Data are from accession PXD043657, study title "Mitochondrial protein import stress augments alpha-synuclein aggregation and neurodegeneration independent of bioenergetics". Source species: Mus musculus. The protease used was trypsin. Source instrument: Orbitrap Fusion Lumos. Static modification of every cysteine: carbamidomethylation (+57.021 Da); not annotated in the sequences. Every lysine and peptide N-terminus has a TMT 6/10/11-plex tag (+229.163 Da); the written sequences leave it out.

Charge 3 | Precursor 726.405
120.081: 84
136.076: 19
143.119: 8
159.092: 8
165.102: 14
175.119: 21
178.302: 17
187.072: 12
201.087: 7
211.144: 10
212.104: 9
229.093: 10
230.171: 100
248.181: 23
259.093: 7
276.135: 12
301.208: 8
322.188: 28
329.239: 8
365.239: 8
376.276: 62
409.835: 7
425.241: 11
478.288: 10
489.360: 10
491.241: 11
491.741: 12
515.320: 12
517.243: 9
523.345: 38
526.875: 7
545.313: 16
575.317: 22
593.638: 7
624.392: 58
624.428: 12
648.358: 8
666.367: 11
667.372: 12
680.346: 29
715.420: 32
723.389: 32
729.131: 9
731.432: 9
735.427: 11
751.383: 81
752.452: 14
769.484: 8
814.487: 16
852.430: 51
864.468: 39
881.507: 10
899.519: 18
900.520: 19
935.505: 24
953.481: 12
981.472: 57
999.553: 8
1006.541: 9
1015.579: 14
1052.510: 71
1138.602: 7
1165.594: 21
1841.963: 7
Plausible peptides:
1. FTTSGEEALIFQTFK, probability 0.99
Modified residues: only the fixed ones; Intensity explained: 53%; Bond coverage: 12 of 14; Species: Mus musculus; Stretches of unproven order: F1-T2, T3-S4
Assigned peaks:
mz,ion
120.08,imm F
187.07,int(GE)
201.09,int(EA)
230.17,whole tag
259.09,int(EE)
276.14,int(FQ)
376.28,y1
478.29,b2
523.35,y2
624.39,y3
648.36,b4-H2O
666.37,b4
723.39,b5
735.43,y4-NH3
752.45,y4
852.43,b6
881.51,y5-H2O
899.52,y5
900.52,y5 isotope
953.48,a7
981.47,b7
1052.51,b8
1165.59,b9